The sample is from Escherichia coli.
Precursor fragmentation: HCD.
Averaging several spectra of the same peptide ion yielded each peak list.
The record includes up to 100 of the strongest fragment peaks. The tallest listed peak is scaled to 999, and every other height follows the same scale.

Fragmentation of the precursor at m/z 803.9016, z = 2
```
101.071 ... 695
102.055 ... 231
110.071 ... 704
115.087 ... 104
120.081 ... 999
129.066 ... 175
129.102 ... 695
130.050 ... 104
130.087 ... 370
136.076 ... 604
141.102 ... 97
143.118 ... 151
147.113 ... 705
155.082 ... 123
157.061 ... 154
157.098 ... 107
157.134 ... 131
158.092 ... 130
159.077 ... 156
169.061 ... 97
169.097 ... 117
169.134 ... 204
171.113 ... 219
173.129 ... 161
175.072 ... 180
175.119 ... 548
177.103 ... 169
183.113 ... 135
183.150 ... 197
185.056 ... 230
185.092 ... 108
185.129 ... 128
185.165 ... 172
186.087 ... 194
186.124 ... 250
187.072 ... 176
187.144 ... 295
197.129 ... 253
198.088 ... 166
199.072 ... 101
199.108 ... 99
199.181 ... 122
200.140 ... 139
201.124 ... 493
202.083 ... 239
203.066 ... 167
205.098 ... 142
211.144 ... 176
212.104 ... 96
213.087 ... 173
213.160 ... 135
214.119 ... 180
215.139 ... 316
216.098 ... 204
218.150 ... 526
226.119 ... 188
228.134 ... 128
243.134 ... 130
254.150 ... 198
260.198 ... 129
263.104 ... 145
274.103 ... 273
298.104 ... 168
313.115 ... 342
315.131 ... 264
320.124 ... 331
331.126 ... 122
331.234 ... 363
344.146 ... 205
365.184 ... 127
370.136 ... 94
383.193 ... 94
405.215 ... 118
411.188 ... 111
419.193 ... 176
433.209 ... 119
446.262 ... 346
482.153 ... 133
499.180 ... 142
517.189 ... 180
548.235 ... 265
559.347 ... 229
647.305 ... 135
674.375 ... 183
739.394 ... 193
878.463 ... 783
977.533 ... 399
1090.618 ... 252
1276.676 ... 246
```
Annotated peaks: y1 = 147.113 | y2 = 218.150 | y3 = 331.234 | y4 = 446.262 | y5 = 559.347 | y6 = 674.375 | y8 = 878.463 | y9 = 977.533 | y10 = 1090.618 | y12 = 1276.676 | b2 = 203.066 | b3 = 331.126 | b5 = 517.189 | y1-18 = 129.102 | y1-17 = 130.087 | y2-18 = 200.140 | y2-17 = 201.124 | b2-18 = 185.056 | b3-18 = 313.115 | b4-18 = 370.136 | b5-18 = 499.180 | a2 = 175.072 | int. QGE = 315.131 | int. GFD = 320.124 | int. DID = 344.146 | int. VGFD = 419.193 | int. GFDI = 433.209 | imm(Q) = 101.071 | imm(E) = 102.055 | imm(F) = 120.081
Proposed peptide: N[Deamidated]SQGELVGFDIDLAK
Match probability: 0.99
Molecular formula: C70H111N17O26
Backbone bonds with an ion: 11 of 14
Residues the ladder does not order: N1-S2, G4-E5, G8-F9